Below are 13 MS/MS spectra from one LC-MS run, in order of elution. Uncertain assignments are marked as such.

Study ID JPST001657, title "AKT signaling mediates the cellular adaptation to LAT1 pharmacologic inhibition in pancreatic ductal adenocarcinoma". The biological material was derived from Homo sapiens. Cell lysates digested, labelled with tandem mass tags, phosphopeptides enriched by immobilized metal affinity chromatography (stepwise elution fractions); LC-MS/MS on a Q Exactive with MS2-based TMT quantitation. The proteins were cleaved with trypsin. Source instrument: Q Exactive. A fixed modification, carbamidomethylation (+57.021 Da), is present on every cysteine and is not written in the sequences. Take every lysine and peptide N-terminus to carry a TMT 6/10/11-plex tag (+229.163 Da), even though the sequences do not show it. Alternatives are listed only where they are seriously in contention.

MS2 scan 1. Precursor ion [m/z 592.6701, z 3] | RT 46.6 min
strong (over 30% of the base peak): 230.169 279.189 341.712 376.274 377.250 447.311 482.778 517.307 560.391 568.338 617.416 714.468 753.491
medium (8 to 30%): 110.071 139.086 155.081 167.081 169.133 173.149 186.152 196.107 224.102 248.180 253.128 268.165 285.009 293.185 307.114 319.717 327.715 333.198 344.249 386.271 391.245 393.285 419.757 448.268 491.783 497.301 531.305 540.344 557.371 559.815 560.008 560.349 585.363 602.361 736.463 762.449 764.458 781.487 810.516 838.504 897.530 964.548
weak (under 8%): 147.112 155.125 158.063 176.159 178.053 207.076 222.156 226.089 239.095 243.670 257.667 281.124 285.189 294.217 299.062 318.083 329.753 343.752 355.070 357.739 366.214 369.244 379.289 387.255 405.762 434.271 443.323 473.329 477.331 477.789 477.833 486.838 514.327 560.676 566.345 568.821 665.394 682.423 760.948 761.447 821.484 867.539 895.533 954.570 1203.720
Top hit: RAGAPVGGS[+79.9663]PGLAK
Confidence: secure, 99%
Protein's organism: Homo sapiens; Order not fixed by the main ion series: A2-G3
Matched peaks:
m/z 155.081: int(PG)
m/z 230.169: intact tag
m/z 257.667: b3^2+
m/z 268.165: int(APV)
m/z 293.185: b4^2+
m/z 333.198: b5-NH3^2+
m/z 341.712: b5^2+
m/z 357.739: y5^2+
m/z 376.274: y1
m/z 386.271: b1
m/z 391.245: b6^2+
m/z 419.757: b7^2+
m/z 447.311: y2
m/z 448.268: b8^2+
m/z 482.778: b9-H3PO4^2+
m/z 497.301: b3-NH3
m/z 514.327: b3
m/z 531.305: b10-H3PO4^2+
m/z 557.371: a4
m/z 559.815: b11-H3PO4^2+
m/z 560.008: prec-H3PO4^3+
m/z 560.391: y3
m/z 568.338: b4-NH3
m/z 585.363: b4
m/z 617.416: y4
m/z 665.394: b5-NH3
m/z 682.423: b5
m/z 714.468: y5
m/z 753.491: a6
m/z 764.458: b6-NH3
m/z 781.487: b6
m/z 810.516: a7
m/z 821.484: b7-NH3
m/z 838.504: b7
m/z 895.533: b8
m/z 897.530: y8-H3PO4
m/z 964.548: b9-H3PO4

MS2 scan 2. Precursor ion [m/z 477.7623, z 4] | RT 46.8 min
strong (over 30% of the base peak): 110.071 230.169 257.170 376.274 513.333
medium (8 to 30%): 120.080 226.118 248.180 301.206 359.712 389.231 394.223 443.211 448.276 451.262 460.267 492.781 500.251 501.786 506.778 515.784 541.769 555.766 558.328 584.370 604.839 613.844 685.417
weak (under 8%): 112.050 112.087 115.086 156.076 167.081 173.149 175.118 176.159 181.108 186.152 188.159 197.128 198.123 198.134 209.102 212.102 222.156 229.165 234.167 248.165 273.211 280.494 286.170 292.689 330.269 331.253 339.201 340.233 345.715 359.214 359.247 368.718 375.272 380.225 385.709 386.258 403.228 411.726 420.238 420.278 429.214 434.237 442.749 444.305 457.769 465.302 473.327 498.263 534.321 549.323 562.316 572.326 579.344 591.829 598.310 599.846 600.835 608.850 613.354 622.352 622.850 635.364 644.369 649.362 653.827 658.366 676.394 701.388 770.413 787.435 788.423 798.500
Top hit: AFNRS[+79.9663]PQLTAHK
Confidence: secure, 99%
Protein's organism: Homo sapiens; Order not fixed by the main ion series: P6-Q7
Matched peaks:
m/z 110.071: imm. H
m/z 112.087: imm. R-NH3
m/z 120.080: imm. F
m/z 181.108: int(AH-CO)
m/z 198.123: int(PQ-CO)
m/z 209.102: int(AH)
m/z 226.118: int(PQ)
m/z 230.169: intact tag
m/z 257.170: y2^2+
m/z 273.211: a1
m/z 292.689: y3^2+
m/z 301.206: b1
m/z 339.201: int(PQL)
m/z 359.247: y1-NH3
m/z 359.712: b4^2+
m/z 376.274: y1
m/z 394.223: b5-H3PO4^2+
m/z 420.278: a2
m/z 442.749: b6-H3PO4^2+
m/z 443.211: b5^2+
m/z 448.276: b2
m/z 506.778: b7-H3PO4^2+
m/z 513.333: y2
m/z 534.321: a3
m/z 555.766: b7^2+
m/z 562.316: b3
m/z 584.370: y3
m/z 613.844: b9-H3PO4^2+
m/z 649.362: b10-H3PO4^2+
m/z 653.827: b9-H2O^2+
m/z 685.417: y4
m/z 701.388: b4-NH3
m/z 787.435: b5-H3PO4
m/z 798.500: y5

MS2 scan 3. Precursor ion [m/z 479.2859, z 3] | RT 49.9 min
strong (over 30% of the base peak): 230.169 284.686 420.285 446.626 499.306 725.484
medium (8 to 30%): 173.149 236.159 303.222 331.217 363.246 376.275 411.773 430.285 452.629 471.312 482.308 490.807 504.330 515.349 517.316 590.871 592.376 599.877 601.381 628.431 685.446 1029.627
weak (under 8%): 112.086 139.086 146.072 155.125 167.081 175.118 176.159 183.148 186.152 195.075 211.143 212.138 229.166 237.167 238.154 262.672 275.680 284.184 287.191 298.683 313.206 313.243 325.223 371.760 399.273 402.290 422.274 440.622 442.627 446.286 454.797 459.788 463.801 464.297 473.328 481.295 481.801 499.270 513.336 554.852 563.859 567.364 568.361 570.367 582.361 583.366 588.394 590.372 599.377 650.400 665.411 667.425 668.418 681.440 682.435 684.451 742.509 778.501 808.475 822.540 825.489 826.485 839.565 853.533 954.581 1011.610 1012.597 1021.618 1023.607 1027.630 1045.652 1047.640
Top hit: TVS[+79.9663]PPIRK
Confidence: secure, 99%
Protein's organism: Homo sapiens; Order not fixed by the main ion series: P5-R7
Matched peaks:
m/z 112.086: imm. R-NH3
m/z 230.169: intact tag
m/z 303.222: a1
m/z 331.217: b1
m/z 363.246: y4-NH3^2+
m/z 371.760: y4^2+
m/z 376.275: y1
m/z 402.290: a2
m/z 411.773: y5-NH3^2+
m/z 420.285: y5^2+
m/z 430.285: b2
m/z 446.626: prec-H3PO4^3+
m/z 454.797: y6-H3PO4^2+
m/z 464.297: int(PPIR)
m/z 481.801: b7-H3PO4^2+
m/z 499.306: b3-H3PO4
m/z 504.330: y7-H3PO4^2+
m/z 515.349: y2-NH3
m/z 628.431: y3-NH3
m/z 725.484: y4-NH3
m/z 742.509: y4
m/z 822.540: y5-NH3
m/z 839.565: y5

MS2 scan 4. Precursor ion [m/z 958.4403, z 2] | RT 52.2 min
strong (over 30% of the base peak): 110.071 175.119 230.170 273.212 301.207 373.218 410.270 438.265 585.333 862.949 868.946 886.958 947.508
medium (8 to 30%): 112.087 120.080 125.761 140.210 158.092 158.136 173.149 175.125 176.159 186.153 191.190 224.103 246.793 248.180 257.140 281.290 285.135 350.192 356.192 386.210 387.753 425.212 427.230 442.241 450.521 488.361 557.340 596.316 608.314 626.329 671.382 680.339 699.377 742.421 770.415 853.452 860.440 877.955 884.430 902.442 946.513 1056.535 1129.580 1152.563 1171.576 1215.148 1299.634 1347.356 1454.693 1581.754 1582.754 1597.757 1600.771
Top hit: AHFNAM[+15.9949]FQPSS[+79.9663]PTR
Confidence: probable, 95%
Protein's organism: Homo sapiens; Order not fixed by the main ion series: M6-S11, P12-T13
Matched peaks:
m/z 110.071: imm. H
m/z 112.087: imm. R-NH3
m/z 120.080: imm. F
m/z 158.092: y1-NH3
m/z 175.119: y1
m/z 230.170: intact tag
m/z 257.140: int(HF-CO)
m/z 273.212: a1
m/z 285.135: int(HF)
m/z 301.207: b1
m/z 356.192: y3-NH3
m/z 373.218: y3
m/z 410.270: a2
m/z 438.265: b2
m/z 442.241: y4-H3PO4
m/z 557.340: a3
m/z 585.333: b3
m/z 626.329: y6-H3PO4
m/z 671.382: a4
m/z 699.377: b4
m/z 742.421: a5
m/z 770.415: b5
m/z 853.452: b6-CH4SO

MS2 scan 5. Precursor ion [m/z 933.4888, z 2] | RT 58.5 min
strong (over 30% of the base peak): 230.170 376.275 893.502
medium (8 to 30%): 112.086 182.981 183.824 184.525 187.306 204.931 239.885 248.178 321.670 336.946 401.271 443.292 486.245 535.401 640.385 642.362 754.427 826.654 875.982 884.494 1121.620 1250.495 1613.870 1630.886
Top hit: GRS[+79.9663]FAGNLNTYK
Confidence: probable, 90%
Protein's organism: Homo sapiens; Order not fixed by the main ion series: G1-R2, S3-L8, T10-Y11
Matched peaks:
m/z 112.086: imm. R-NH3
m/z 230.170: intact tag
m/z 376.275: y1
m/z 443.292: b2
m/z 640.385: y3
m/z 754.427: y4
m/z 884.494: prec-H3PO4^2+

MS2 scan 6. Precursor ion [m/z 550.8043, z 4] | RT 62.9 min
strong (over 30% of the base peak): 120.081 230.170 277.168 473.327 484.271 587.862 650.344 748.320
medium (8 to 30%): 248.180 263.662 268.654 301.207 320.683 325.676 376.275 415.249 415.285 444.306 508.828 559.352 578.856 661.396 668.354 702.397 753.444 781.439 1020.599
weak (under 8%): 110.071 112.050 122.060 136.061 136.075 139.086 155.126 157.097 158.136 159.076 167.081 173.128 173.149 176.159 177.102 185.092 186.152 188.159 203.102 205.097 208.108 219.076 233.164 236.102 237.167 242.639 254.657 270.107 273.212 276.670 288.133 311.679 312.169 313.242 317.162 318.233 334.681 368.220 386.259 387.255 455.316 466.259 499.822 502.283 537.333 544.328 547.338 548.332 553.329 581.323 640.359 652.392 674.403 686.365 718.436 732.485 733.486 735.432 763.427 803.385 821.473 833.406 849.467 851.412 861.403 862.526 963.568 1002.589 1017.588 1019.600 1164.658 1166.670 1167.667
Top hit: ANS[+79.9663]PSLFGTEGKPK
Confidence: secure, 99%
Protein's organism: Homo sapiens; Order not fixed by the main ion series: S3-L6, G11-K12
Matched peaks:
m/z 120.081: imm. F
m/z 157.097: int(PS-CO)
m/z 159.076: int(GT)
m/z 167.081: int(PS-H2O)
m/z 177.102: int(FG-CO)
m/z 185.092: int(PS)
m/z 205.097: int(FG)
m/z 230.170: intact tag
m/z 237.167: y2^2+
m/z 273.212: a1
m/z 301.207: b1
m/z 376.275: y1
m/z 387.255: a2
m/z 415.249: b2
m/z 415.285: int(GK)
m/z 444.306: y4^2+
m/z 455.316: y2-H2O
m/z 473.327: y2
m/z 484.271: b3-H3PO4
m/z 499.822: y5-H2O^2+
m/z 508.828: y5^2+
m/z 544.328: int(EGK)
m/z 559.352: y6^2+
m/z 578.856: y7-H2O^2+
m/z 581.323: b4-H3PO4
m/z 587.862: y7^2+
m/z 652.392: y8-H2O^2+
m/z 661.396: y8^2+
m/z 668.354: b5-H3PO4
m/z 748.320: b5-H2O
m/z 781.439: b6-H3PO4
m/z 861.403: b6-H2O

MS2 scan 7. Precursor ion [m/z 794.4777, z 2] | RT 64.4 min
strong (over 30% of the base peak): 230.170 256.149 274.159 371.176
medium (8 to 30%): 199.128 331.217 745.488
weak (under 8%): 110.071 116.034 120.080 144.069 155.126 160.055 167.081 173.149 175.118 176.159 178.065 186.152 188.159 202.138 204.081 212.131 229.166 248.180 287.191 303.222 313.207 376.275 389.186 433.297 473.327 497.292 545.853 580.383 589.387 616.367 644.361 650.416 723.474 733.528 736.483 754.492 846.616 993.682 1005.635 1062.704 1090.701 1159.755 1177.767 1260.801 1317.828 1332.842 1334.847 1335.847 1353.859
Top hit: TPS[+79.9663]FLKK
Confidence: favoured, 75%
Alternatives: T[+79.9663]PSFLKK (outside chance, 10%)
Positional isomers that this scan does not fully resolve.
Matched peaks (best match):
m/z 120.080: imm. F
m/z 230.170: intact tag
m/z 303.222: a1
m/z 331.217: b1
m/z 376.275: y1
m/z 497.292: b3-H3PO4
m/z 580.383: y6-H3PO4^2+
m/z 644.361: b4-H3PO4
m/z 733.528: y2
m/z 745.488: prec-H3PO4^2+
m/z 846.616: y3
m/z 993.682: y4
m/z 1062.704: y5-H3PO4
m/z 1159.755: y6-H3PO4

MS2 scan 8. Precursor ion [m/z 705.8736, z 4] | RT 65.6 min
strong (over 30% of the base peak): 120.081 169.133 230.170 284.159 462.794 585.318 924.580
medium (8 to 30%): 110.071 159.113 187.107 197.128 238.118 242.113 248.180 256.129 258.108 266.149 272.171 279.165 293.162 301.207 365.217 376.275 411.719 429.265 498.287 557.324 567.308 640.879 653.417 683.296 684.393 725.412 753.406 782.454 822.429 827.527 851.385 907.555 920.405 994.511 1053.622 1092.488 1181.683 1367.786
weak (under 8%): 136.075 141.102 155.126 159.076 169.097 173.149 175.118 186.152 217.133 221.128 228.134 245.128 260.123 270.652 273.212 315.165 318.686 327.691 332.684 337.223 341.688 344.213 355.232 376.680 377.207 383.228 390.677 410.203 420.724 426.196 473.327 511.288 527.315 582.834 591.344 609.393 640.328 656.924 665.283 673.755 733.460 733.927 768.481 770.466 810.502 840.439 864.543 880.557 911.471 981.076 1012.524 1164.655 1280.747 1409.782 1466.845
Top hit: AQS[+79.9663]SPASATFPVSVQEPPTKPR
Confidence: probable, 85%
Alternatives: AQSS[+79.9663]PASATFPVSVQEPPTKPR (outside chance, 15%)
Positional isomers that this scan does not fully resolve.
Protein's organism: Homo sapiens; Order not fixed by the main ion series: S3-S4, P5-A6, S7-F10, P18-K20
Matched peaks (best match):
m/z 120.081: imm. F
m/z 141.102: int(PA-CO)
m/z 159.076: int(AS)
m/z 159.113: int(VS-CO)
m/z 169.097: int(PA)
m/z 169.133: int(PV-CO)
m/z 175.118: y1
m/z 187.107: int(VS)
m/z 197.128: int(PV)
m/z 217.133: int(FP-CO)
m/z 228.134: int(VQ)
m/z 230.170: intact tag
m/z 238.118: int(SPA-H2O)
m/z 242.113: int(SAT-H2O)
m/z 245.128: int(FP)
m/z 256.129: int(SPA)
m/z 258.108: int(QE)
m/z 260.123: int(SAT)
m/z 266.149: int(PVS-H2O)
m/z 272.171: y2
m/z 273.212: a1
m/z 284.159: int(PVS)
m/z 301.207: b1
m/z 315.165: int(SVQ)
m/z 383.228: int(PVSV)
m/z 429.265: b2
m/z 462.794: y6^2+
m/z 498.287: b3-H3PO4
m/z 511.288: int(PVSVQ)
m/z 527.315: y7^2+
m/z 582.834: y8-NH3^2+
m/z 585.318: b4-H3PO4
m/z 591.344: y8^2+
m/z 640.328: int(PVSVQE)
m/z 640.879: y9^2+
m/z 653.417: int(PPTK)
m/z 665.283: b4-H2O
m/z 683.296: b4
m/z 684.393: y10^2+
m/z 725.412: y11-NH3^2+
m/z 733.927: y11^2+
m/z 753.406: b6-H3PO4
m/z 782.454: y12^2+
m/z 810.502: y5-NH3
m/z 827.527: y5
m/z 840.439: b7-H3PO4
m/z 851.385: b6
m/z 907.555: y6-NH3
m/z 911.471: b8-H3PO4
m/z 920.405: b7-H2O
m/z 924.580: y6
m/z 1012.524: b9-H3PO4
m/z 1053.622: y7
m/z 1092.488: b9-H2O
m/z 1164.655: y8-NH3
m/z 1181.683: y8
m/z 1280.747: y9
m/z 1367.786: y10
m/z 1466.845: y11

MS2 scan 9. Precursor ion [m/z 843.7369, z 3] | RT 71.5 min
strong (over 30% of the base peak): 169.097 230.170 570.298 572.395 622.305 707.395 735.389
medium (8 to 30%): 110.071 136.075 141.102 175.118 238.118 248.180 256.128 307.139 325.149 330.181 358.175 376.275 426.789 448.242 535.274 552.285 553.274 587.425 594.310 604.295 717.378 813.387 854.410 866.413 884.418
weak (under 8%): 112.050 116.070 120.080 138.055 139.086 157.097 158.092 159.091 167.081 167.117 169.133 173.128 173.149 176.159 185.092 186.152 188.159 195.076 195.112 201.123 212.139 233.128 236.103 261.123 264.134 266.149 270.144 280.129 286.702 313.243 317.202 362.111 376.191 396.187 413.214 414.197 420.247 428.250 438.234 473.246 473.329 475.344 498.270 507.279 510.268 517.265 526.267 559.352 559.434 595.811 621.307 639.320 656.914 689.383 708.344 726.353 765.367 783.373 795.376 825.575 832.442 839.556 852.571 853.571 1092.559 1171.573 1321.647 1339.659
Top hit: SMSSIPPYPASSLASSS[+79.9663]PPGSGR
Confidence: probable, 90%
Alternatives: SMSSIPPYPASSLASS[+79.9663]SPPGSGR (outside chance, 5%)
Positional isomers that this scan does not fully resolve.
Protein's organism: Homo sapiens; Order not fixed by the main ion series: P7-Y8, P9-S17, G20-G22
Matched peaks (best match):
m/z 136.075: imm. Y
m/z 141.102: int(PA-CO)
m/z 158.092: y1-NH3
m/z 167.117: int(PP-CO)
m/z 169.097: int(PA)
m/z 173.128: int(SI-CO)
m/z 175.118: y1
m/z 195.112: int(PP)
m/z 201.123: int(SI)
m/z 230.170: intact tag
m/z 233.128: int(PY-CO)
m/z 238.118: int(PAS-H2O)
m/z 256.128: int(PAS)
m/z 261.123: int(PY)
m/z 317.202: b1
m/z 358.175: int(PPY)
m/z 362.111: int(S[+79.9663]PP)
m/z 376.191: y4
m/z 396.187: int(PPGSG)
m/z 420.247: a2
m/z 448.242: b2
m/z 473.246: y5
m/z 507.279: a3
m/z 517.265: b3-H2O
m/z 526.267: int(PPYPA)
m/z 535.274: b3
m/z 552.285: y6-H2O
m/z 553.274: y6-NH3
m/z 570.298: y6
m/z 594.310: a4
m/z 604.295: b4-H2O
m/z 622.305: b4
m/z 639.320: y7-H3PO4
m/z 707.395: a5
m/z 717.378: b5-H2O
m/z 726.353: y8-H3PO4
m/z 735.389: b5
m/z 813.387: y9-H3PO4
m/z 832.442: b6
m/z 884.418: y10-H3PO4
m/z 1092.559: b8
m/z 1171.573: y13-H3PO4
m/z 1339.659: y15-H3PO4

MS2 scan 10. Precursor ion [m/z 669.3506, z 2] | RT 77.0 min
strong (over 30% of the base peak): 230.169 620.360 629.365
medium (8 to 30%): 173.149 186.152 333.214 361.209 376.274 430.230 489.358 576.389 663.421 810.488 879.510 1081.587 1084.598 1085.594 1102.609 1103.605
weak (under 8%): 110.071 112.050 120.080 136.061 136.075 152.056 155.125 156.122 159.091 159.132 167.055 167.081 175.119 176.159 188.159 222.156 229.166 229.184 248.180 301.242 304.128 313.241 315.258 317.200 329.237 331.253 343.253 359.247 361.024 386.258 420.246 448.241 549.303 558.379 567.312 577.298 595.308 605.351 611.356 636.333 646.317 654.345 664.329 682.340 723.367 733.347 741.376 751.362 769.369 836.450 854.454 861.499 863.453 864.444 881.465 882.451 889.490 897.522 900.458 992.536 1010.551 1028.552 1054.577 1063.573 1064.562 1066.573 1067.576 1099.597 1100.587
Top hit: MS[+79.9663]FSSLK
Confidence: probable, 90%
Alternatives: MSFS[+79.9663]SLK (outside chance, 5%)
Positional isomers that this scan does not fully resolve.
Protein's organism: Homo sapiens; Order not fixed by the main ion series: none
Matched peaks (best match):
m/z 120.080: imm. F
m/z 230.169: intact tag
m/z 333.214: a1
m/z 359.247: y1-NH3
m/z 361.209: b1
m/z 376.274: y1
m/z 430.230: b2-H3PO4
m/z 489.358: y2
m/z 558.379: y3-H2O
m/z 576.389: y3
m/z 577.298: b3-H3PO4
m/z 620.360: prec-H3PO4^2+
m/z 663.421: y4
m/z 664.329: b4-H3PO4
m/z 751.362: b5-H3PO4
m/z 810.488: y5
m/z 864.444: b6-H3PO4
m/z 879.510: y6-H3PO4

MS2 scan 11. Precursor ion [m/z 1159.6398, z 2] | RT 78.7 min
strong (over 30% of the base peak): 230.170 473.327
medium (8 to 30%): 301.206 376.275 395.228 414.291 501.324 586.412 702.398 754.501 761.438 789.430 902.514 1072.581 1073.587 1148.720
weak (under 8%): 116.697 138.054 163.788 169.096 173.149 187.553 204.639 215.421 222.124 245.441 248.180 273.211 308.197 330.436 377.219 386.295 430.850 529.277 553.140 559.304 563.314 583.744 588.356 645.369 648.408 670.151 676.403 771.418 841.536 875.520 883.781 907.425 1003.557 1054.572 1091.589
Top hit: ALSSGGSITS[+79.9663]PPLSPALPK
Confidence: probable, 95%
Protein's organism: Homo sapiens; Order not fixed by the main ion series: P11-L13, P15-A16
Matched peaks:
m/z 169.096: int(PA)
m/z 230.170: intact tag
m/z 273.211: a1
m/z 301.206: b1
m/z 308.197: int(PPL)
m/z 376.275: y1
m/z 386.295: a2
m/z 395.228: int(PPLS)
m/z 414.291: b2
m/z 473.327: y2
m/z 501.324: b3
m/z 563.314: int(PPLSPA)
m/z 586.412: y3
m/z 588.356: b4
m/z 702.398: b6
m/z 754.501: y5
m/z 761.438: a7
m/z 771.418: b7-H2O
m/z 789.430: b7
m/z 841.536: y6
m/z 902.514: b8
m/z 1003.557: b9
m/z 1072.581: b10-H3PO4
m/z 1148.720: y9

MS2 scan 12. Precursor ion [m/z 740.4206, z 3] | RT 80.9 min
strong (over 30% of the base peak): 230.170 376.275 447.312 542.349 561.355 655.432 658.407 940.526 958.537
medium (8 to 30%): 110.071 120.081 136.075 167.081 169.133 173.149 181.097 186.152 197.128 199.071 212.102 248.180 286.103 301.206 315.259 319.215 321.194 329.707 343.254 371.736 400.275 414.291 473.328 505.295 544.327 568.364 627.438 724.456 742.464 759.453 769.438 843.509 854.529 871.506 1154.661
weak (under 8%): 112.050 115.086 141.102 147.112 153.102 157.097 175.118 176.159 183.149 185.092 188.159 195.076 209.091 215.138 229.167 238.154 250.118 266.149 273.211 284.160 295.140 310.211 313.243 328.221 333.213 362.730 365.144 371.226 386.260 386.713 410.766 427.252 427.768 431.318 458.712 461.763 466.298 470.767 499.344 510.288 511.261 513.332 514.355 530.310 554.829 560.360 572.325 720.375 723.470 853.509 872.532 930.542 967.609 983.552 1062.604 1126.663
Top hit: IAQLSESPVILT[+79.9663]PNAK
Confidence: secure, 99%
Protein's organism: Homo sapiens; Order not fixed by the main ion series: P8-V9, I10-T12
Matched peaks:
m/z 157.097: int(SP-CO)
m/z 167.081: int(SP-H2O)
m/z 169.133: int(PV-CO)
m/z 185.092: int(SP)
m/z 197.128: int(PV)
m/z 212.102: int(PN)
m/z 230.170: intact tag
m/z 266.149: int(SPV-H2O)
m/z 284.160: int(SPV)
m/z 310.211: int(PVI)
m/z 315.259: a1
m/z 321.194: y4-NH3^2+
m/z 329.707: y4^2+
m/z 343.254: b1
m/z 371.226: y5-H3PO4^2+
m/z 376.275: y1
m/z 414.291: b2
m/z 427.768: y6-H3PO4^2+
m/z 447.312: y2
m/z 514.355: a3
m/z 542.349: b3
m/z 544.327: y3-NH3
m/z 561.355: y3
m/z 627.438: a4
m/z 655.432: b4
m/z 658.407: y4
m/z 724.456: b5-H2O
m/z 742.464: b5
m/z 843.509: a6
m/z 854.529: y6-H3PO4
m/z 871.506: b6
m/z 930.542: a7
m/z 940.526: b7-H2O
m/z 958.537: b7
m/z 967.609: y7-H3PO4
m/z 1126.663: a9
m/z 1154.661: b9

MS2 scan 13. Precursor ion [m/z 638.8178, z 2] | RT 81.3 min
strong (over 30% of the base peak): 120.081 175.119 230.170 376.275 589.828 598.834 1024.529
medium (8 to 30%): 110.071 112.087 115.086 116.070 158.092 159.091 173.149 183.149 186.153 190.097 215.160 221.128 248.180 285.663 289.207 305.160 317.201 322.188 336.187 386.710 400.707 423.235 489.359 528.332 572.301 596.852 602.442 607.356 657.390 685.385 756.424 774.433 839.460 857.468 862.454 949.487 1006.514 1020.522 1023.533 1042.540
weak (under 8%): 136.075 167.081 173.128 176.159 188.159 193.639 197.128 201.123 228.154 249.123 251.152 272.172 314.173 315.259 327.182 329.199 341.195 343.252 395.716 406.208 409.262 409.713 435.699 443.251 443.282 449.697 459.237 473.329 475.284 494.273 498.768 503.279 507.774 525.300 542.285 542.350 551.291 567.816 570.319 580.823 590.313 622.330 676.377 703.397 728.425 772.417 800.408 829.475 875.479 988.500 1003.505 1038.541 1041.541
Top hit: SWS[+79.9663]LATFR
Confidence: secure, 99%
Protein's organism: Homo sapiens; Order not fixed by the main ion series: none
Matched peaks:
m/z 112.087: imm. R-NH3
m/z 120.081: imm. F
m/z 158.092: y1-NH3
m/z 159.091: imm. W
m/z 175.119: y1
m/z 230.170: intact tag
m/z 289.207: a1
m/z 305.160: y2-NH3
m/z 317.201: b1
m/z 322.188: y2
m/z 406.208: y3-NH3
m/z 423.235: y3
m/z 475.284: a2
m/z 494.273: y4
m/z 503.279: b2
m/z 572.301: b3-H3PO4
m/z 589.828: prec-H3PO4^2+
m/z 607.356: y5
m/z 676.377: y6-H3PO4
m/z 685.385: b4-H3PO4
m/z 756.424: b5-H3PO4
m/z 857.468: b6-H3PO4
m/z 862.454: y7-H3PO4